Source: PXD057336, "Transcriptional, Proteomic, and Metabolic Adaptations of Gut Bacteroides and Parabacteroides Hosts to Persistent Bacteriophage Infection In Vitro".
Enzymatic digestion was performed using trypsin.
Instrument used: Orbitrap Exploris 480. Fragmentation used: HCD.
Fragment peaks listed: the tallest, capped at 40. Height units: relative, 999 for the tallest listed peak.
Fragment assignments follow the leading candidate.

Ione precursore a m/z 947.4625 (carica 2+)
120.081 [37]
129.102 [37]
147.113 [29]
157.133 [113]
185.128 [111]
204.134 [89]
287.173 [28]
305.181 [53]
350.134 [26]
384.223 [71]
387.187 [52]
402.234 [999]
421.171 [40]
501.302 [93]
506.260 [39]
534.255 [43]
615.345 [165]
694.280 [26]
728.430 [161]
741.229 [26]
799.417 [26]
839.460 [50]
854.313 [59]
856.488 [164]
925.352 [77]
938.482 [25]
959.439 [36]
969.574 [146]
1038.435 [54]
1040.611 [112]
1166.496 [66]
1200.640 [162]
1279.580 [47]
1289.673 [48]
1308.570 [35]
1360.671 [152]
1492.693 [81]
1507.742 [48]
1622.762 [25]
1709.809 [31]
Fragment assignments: y1 (147.11) | y2 (204.13) | y3 (305.18) | y4 (402.23) | y5 (501.30) | y6 (615.35) | y7 (728.43) | y8 (856.49) | y9 (969.57) | y10 (1040.61) | y11 (1200.64) | y12 (1360.67) | y13 (1507.74) | y14 (1622.76) | y15 (1709.81) | b2 (185.13) | b4 (387.19) | b5 (534.26) | b6 (694.28) | b7 (854.31) | b8 (925.35) | b9 (1038.44) | b10 (1166.50) | b11 (1279.58) | b13 (1492.69) | y1-H2O (129.10) | y3-H2O (287.17) | y4-H2O (384.22) | y8-NH3 (839.46) | a2 (157.13) | a5 (506.26) | int(SDF) (350.13) | immonium F (120.08)
Rank 1: ALSDFC[Carbamidomethyl]C[Carbamidomethyl]ALQINVPTGK
Confidence: near certain
Alternative assignments: none
Modified residues: carbamidomethylation on C6 and carbamidomethylation on C7
Elemental formula: C81H132N22O26S2
Monoisotopic mass: 1892.9125 Da
Precursor mass error: -1.1 ppm
Explained intensity: 94%
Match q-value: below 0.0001
Measured neutral mass: 1892.910 Da
Stretches of unproven order: A1-L2